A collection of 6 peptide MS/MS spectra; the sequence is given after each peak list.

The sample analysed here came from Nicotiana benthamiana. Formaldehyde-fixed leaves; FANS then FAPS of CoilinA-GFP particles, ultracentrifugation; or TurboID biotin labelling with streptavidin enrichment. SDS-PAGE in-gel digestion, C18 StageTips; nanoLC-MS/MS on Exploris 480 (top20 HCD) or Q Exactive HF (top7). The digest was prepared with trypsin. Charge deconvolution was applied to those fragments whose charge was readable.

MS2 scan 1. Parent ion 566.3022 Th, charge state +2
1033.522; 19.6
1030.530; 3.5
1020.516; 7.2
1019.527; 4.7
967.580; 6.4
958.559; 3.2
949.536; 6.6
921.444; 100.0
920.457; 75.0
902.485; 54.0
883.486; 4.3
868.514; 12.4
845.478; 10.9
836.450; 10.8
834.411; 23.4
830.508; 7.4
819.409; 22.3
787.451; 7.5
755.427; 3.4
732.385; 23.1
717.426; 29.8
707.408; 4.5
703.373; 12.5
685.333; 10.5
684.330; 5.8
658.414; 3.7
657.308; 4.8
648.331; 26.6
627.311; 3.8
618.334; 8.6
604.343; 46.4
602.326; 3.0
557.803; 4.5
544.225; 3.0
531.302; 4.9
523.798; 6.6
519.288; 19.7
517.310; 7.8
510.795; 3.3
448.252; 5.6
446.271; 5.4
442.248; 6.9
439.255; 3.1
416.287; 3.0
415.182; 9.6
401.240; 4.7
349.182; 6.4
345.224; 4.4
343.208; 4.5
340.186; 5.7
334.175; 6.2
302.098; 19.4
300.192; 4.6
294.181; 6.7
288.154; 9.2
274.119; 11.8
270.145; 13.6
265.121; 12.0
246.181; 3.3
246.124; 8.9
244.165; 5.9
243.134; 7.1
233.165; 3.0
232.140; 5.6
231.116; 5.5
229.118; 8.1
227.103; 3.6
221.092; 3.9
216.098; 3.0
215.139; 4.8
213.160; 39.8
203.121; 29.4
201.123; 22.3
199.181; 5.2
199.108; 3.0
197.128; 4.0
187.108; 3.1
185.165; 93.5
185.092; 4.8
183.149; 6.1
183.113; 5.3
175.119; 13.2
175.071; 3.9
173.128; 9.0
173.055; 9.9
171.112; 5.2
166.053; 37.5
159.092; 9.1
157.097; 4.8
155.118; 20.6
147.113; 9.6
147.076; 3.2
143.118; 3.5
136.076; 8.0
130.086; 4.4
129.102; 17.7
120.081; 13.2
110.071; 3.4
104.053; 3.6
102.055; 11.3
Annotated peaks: 604.343 y6+, 717.426 y7+, 302.098 b3+, 175.119 y1+, 102.055 immonium E, 173.055 b2+, 415.182 b4+, 517.310 y5+, 830.508 y8+, 446.271 y4+
What it could be:
  GDEIISAASIR (fairly confident)
Formula: C47H82N14O18
Residues the ladder does not order: G1-D2, A8-I10

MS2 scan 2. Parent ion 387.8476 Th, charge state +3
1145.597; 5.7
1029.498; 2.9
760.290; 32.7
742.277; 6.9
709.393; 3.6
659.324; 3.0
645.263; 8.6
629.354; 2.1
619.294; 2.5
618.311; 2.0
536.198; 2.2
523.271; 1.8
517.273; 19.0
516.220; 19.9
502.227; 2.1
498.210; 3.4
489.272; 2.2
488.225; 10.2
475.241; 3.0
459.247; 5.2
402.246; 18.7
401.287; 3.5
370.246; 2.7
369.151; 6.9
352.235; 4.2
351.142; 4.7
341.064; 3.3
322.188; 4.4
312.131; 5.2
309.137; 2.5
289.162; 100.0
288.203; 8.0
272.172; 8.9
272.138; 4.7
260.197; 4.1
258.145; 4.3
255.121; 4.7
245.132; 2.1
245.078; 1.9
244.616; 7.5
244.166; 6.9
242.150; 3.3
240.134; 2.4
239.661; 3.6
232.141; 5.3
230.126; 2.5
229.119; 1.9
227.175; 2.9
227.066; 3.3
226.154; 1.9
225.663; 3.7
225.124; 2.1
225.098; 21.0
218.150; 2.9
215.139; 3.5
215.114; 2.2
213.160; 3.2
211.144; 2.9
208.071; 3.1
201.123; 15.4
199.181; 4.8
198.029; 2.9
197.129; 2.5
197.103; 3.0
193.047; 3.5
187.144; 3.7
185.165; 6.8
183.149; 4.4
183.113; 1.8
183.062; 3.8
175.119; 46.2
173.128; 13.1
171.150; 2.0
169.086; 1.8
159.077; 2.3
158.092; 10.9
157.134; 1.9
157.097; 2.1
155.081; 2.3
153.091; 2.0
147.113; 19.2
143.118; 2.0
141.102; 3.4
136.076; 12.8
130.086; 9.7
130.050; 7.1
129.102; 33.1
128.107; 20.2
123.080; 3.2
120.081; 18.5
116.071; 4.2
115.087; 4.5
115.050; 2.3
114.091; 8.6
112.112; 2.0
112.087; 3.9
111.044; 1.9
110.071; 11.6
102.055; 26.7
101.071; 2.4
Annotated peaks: 289.162 y3+, 175.119 y1+, 760.290 b7+, 102.055 immonium E, 225.098 b2+, 516.220 b5+, 517.273 y5+, 402.246 y4+, 120.081 immonium F, 201.123 internal DI-CO, 110.071 immonium H, 158.092 y1-NH3+, 488.225 a5+, 645.263 b6+, 742.277 b7-H2O+, 369.151 b4+, 232.141 y2+, 312.131 b3+, 272.138 y3-NH3+, 351.142 b4-H2O+, 112.087 immonium R-NH3, 498.210 b5-H2O+, 227.066 internal ED-H2O, 197.103 a2+, 115.050 internal GG, 215.114 y2-NH3+, 245.078 internal ED, 229.119 internal DI
What it could be:
  SHSGFEDIGGR (confident)
Formula: C48H72N16O18
Residues the ladder does not order: S1-H2

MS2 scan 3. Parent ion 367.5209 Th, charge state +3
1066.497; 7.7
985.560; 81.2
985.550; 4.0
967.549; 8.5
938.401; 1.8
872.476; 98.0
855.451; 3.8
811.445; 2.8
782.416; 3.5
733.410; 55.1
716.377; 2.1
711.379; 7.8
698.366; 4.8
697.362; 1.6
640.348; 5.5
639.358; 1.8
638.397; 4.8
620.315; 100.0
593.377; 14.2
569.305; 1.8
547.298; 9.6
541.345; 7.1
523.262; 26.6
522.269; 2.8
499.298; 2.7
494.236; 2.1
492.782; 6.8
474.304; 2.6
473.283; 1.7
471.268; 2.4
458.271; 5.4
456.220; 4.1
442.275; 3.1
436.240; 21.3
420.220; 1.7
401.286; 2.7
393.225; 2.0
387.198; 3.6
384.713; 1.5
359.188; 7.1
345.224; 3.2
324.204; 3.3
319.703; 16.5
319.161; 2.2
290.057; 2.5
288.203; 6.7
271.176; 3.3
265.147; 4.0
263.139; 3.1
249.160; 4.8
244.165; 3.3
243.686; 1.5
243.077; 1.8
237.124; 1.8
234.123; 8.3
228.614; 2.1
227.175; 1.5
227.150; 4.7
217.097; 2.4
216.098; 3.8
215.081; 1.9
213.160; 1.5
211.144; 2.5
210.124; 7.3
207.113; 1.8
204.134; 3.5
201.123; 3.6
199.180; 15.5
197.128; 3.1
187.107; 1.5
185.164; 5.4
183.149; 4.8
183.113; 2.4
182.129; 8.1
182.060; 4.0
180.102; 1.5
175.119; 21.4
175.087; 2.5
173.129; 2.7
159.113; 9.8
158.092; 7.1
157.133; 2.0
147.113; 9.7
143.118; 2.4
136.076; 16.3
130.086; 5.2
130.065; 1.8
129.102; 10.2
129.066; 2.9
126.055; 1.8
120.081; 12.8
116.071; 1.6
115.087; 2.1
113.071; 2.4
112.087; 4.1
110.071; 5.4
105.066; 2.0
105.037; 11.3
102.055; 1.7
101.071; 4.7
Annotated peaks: 120.081 immonium F, 129.102 y1-H2O+, 147.113 y1+, 234.123 a2+, 711.379 y7+, 110.071 immonium H, 130.086 y1-NH3+, 456.220 y4+, 782.416 y8+, 319.161 y3+, 228.614 y4++, 569.305 y5+, 420.220 y9++
What it could be:
  NFGAAAIHGDK (fairly confident)
Formula: C48H73N15O15
Residues the ladder does not order: N1-F2, G9-D10

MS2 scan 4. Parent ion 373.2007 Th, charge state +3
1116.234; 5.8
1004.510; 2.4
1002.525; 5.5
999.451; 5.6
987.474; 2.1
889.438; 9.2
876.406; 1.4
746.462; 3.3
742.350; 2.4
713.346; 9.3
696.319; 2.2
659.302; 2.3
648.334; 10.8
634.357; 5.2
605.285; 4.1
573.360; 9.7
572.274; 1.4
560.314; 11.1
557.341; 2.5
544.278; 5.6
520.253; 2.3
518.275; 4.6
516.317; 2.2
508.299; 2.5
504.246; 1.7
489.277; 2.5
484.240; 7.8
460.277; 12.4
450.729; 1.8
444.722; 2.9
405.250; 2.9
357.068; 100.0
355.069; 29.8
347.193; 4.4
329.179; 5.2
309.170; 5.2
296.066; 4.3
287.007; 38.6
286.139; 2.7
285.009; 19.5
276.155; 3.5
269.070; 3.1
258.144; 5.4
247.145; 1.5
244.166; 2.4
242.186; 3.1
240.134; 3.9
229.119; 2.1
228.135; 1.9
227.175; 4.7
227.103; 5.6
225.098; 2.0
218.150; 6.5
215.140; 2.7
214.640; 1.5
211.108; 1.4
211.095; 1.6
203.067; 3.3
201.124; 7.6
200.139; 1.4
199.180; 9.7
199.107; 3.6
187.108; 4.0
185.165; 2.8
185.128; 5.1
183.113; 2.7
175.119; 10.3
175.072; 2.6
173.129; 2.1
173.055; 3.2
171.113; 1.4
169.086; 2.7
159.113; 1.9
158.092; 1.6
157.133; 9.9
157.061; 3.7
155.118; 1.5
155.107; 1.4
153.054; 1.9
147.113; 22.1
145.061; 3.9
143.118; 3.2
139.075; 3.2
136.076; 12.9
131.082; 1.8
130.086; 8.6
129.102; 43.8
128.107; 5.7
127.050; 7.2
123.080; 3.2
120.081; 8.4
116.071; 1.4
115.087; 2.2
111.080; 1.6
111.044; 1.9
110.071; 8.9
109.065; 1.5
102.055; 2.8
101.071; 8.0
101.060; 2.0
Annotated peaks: 129.102 y1-H2O+, 147.113 y1+, 136.076 immonium Y, 713.346 y6+, 130.086 y1-NH3+, 101.071 immonium Q, 484.240 y4-NH3+, 258.144 y2-H2O+, 309.170 b5++, 187.108 y3++, 276.155 y2+, 242.186 b2+, 405.250 b3+, 102.055 immonium E, 1004.510 y8+, 696.319 y6-NH3+, 987.474 y8-NH3+, 876.406 y7+
What it could be:
  LKYPDQPEK (fairly confident)
Formula: C51H80N12O16
Residues the ladder does not order: P4-D5

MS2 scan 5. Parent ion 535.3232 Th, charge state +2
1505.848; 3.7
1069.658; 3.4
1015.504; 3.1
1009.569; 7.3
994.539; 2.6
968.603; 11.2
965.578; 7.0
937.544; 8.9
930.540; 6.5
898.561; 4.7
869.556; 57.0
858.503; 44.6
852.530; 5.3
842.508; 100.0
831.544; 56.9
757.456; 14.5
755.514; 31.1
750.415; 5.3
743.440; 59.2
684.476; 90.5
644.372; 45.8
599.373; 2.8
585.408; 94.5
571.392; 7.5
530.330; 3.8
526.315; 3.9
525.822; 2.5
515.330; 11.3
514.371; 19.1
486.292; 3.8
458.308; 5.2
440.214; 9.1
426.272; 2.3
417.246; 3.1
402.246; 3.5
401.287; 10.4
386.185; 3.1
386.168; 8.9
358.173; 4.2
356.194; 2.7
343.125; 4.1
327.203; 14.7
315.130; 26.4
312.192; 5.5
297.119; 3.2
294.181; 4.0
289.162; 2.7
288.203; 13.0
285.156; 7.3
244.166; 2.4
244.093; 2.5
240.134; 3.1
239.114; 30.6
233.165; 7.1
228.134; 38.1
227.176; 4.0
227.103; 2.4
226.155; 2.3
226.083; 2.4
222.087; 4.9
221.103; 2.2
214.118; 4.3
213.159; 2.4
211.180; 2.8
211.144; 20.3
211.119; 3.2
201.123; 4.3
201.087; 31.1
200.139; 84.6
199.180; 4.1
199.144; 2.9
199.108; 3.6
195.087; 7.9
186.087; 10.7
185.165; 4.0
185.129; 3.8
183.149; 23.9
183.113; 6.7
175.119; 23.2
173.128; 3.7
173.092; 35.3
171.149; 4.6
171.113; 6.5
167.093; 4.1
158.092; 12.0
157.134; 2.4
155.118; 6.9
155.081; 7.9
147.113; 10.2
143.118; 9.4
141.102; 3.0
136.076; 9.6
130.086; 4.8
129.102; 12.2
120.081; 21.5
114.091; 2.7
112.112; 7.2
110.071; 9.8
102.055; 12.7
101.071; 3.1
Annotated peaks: 842.508 y7+, 200.139 a2+, 743.440 y6+, 644.372 y5+, 228.134 b2+, 175.119 y1+, 327.203 b3+, 102.055 immonium E, 158.092 y1-NH3+, 515.330 y4+, 526.315 parent-H2O++, 402.246 y3+, 289.162 y2+, 426.272 b4+
What it could be:
  NIVVEILNR (confident)
Formula: C47H84N14O14
Residues the ladder does not order: N1-I2

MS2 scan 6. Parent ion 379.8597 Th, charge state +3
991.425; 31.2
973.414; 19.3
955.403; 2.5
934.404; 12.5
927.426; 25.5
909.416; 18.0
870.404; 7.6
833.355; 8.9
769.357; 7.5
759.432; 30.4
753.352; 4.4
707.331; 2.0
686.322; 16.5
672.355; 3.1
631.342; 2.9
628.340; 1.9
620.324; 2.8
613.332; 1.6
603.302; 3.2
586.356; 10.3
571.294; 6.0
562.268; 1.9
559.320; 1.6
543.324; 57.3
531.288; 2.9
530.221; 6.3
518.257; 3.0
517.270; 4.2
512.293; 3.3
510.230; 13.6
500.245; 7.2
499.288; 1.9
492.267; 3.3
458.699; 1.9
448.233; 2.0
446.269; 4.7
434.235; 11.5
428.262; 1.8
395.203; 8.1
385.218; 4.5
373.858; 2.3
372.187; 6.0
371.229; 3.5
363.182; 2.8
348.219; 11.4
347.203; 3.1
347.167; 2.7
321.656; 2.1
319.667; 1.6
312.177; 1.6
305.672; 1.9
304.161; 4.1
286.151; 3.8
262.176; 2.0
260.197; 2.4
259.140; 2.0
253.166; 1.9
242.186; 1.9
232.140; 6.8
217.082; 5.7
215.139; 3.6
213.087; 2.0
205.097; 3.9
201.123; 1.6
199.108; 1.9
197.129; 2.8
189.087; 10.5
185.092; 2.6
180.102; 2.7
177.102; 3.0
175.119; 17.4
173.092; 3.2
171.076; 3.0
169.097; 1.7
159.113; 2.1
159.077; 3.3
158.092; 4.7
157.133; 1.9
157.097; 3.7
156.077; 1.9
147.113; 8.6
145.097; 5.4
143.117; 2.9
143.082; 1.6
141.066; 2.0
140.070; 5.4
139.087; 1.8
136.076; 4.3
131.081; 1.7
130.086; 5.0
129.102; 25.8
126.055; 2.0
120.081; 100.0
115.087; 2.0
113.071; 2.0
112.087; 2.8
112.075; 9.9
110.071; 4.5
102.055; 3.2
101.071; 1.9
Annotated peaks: 175.119 y1+, 510.230 y4+, 395.203 y3+, 500.245 b4+, 232.140 y2+, 372.187 b6++, 158.092 y1-NH3+, 385.218 b3+, 753.352 y6+, 136.076 immonium Y, 363.182 b6-H2O++, 112.087 immonium R-NH3, 373.858 parent-H2O+++, 628.340 b5+, 253.166 b2-NH3+, 305.672 b5-H2O++, 319.667 y5++
What it could be:
  LRDDKDYGR (fairly confident)
Formula: C47H76N16O17
Residues the ladder does not order: L1-D3